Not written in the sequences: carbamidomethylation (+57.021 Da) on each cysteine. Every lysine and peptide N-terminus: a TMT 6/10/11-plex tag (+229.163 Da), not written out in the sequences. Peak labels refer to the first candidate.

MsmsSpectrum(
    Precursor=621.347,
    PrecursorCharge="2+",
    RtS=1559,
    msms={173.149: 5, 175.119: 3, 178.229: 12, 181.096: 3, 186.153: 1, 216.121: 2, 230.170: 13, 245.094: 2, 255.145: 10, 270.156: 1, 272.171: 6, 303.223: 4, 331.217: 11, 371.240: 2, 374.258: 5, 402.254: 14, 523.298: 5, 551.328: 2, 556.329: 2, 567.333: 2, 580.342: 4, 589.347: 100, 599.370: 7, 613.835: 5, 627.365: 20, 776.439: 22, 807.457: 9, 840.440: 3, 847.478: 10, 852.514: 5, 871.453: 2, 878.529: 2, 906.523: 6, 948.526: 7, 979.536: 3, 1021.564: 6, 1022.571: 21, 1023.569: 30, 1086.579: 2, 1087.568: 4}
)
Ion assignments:
y_1	175.119
intact tag	230.170
y_2-NH3	255.145
y_2	272.171
a_1	303.223
b_1	331.217
y_3	371.240
a_2	374.258
b_2	402.254
y_5-CH4SO	551.328
b_4	556.329
prec-CH4SO++	589.347
a_5	599.370
b_5	627.365
y_8-CH4SO	776.439
b_7-CH4SO	807.457
y_8	840.440
y_9-CH4SO	847.478
b_7	871.453
b_8-CH4SO	906.523
Leading candidate: TAPGAPM(+15.99)VPR (confidence 0.99)
Mods: oxidation on M7 | Chemical formula: C51[13C]4H93N14[15N]O15S | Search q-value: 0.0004 | Residues the ladder does not order: P3-G4, P6-M7

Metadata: The sample was sourced from Rattus norvegicus. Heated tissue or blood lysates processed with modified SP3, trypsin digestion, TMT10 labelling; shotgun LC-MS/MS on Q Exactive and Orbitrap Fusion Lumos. Protease used: trypsin. The experiment used HCD for fragmentation.